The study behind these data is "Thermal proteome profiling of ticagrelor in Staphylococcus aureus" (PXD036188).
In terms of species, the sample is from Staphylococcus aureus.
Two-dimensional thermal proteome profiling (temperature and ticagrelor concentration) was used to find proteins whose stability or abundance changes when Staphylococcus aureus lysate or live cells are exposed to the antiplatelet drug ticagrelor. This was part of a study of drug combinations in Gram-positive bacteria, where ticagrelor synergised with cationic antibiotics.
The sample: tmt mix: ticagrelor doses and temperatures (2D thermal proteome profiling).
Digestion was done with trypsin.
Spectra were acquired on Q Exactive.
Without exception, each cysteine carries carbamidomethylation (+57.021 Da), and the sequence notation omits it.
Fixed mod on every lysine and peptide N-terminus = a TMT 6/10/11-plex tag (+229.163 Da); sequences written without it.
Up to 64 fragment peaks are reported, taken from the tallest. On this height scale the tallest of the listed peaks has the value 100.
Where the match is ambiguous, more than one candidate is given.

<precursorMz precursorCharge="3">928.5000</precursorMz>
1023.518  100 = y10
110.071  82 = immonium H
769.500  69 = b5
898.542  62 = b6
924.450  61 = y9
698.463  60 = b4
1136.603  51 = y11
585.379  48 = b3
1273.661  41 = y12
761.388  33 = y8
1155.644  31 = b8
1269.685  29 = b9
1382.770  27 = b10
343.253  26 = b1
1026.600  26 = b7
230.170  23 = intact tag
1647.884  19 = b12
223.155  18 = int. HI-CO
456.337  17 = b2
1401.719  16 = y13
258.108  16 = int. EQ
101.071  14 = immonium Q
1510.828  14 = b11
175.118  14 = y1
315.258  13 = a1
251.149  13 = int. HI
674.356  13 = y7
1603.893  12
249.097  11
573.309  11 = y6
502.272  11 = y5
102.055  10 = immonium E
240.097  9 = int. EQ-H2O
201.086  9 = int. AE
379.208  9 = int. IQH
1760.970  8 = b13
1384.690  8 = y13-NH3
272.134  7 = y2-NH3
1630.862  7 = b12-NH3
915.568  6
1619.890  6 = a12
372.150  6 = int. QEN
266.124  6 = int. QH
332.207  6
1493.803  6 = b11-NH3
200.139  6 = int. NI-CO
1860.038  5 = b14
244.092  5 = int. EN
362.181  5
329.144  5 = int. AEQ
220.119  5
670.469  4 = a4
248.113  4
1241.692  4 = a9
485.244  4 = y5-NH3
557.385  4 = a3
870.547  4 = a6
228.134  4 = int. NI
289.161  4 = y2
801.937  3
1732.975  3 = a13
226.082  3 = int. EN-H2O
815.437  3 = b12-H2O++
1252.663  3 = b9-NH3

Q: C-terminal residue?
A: R (arginine).

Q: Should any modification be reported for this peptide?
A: None.

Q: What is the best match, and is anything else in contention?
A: IIEIAEQENIQHIVYSTAGGVNR
Confidence: 0.99